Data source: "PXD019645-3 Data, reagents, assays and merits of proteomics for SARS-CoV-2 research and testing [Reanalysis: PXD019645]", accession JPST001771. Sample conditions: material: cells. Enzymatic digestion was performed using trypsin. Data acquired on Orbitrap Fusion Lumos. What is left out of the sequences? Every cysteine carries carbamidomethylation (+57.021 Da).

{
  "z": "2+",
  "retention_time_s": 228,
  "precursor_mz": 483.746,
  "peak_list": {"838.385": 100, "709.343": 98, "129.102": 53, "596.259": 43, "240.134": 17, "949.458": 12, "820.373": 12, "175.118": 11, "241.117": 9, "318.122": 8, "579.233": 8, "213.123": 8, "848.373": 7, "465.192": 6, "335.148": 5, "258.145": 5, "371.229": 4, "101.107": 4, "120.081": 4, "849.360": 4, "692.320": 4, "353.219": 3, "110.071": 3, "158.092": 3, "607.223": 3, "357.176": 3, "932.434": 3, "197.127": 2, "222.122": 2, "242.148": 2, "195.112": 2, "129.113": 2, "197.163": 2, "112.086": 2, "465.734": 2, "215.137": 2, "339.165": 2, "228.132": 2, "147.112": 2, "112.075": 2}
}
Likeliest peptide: KEINFCR (0.99)
Mods: only the fixed ones | Elemental formula: C41H67N13O12S | Backbone bonds with an ion: 5 of 6 | Neutral mass: 965.477 Da
Labelled peaks:
838.385	y6
709.343	y5
596.259	y4
240.134	b2-H2O
820.373	y6-H2O
175.118	y1
241.117	b2-NH3
318.122	y2-NH3
579.233	y4-NH3
465.192	y3-NH3
335.148	y2
258.145	b2
371.229	b3
101.107	a1
120.081	F immonium
692.320	y5-NH3
353.219	b3-H2O
158.092	y1-NH3
357.176	internal EIN
129.113	R immonium
112.086	R-NH3 immonium
339.165	internal EIN-H2O
228.132	internal IN